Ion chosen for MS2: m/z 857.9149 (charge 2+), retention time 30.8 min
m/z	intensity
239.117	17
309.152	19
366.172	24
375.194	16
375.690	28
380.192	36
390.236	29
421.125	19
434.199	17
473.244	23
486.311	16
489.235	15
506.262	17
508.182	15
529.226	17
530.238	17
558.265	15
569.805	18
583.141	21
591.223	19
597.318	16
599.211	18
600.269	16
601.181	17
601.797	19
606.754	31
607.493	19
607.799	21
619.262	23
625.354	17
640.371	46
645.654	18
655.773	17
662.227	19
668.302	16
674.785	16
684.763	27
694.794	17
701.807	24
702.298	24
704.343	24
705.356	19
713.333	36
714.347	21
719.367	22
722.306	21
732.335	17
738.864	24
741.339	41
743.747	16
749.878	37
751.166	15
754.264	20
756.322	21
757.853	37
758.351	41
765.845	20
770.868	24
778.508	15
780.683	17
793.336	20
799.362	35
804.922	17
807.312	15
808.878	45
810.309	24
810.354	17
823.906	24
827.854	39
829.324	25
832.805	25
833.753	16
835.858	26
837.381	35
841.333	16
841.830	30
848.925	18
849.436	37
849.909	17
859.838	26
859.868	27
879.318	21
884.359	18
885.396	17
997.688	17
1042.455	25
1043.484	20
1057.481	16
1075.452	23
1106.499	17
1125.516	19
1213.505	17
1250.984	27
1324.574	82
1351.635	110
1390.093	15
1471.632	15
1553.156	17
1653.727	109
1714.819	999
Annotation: 390.236 (y4), 529.226 (b9-H2O^2), 606.754 (b10^2), 607.799 (y11^2), 640.371 (y6), 732.335 (b13-H2O^2), 741.339 (b13^2), 757.853 (y13^2), 758.351 (y13^2 M+1), 799.362 (y14-H2O^2), 848.925 (p-H2O^2), 1075.452 (b9), 1351.635 (y12), 1714.819 (p)
Assignment: VTYHC(+57.02)DEGLHLVGSK
Chance of being right: 90%
Other candidates: none in contention
Mods: carbamidomethylation on C5 | Theoretical neutral mass: 1713.8145 Da | Mass error: +0.5 ppm | Share of listed intensity explained: 43% | Backbone bonds with an ion: 7 of 14 | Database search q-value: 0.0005

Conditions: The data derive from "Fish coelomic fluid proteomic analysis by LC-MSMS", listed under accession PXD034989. Digestion of the proteins employed trypsin. Data were collected on timsTOF Pro.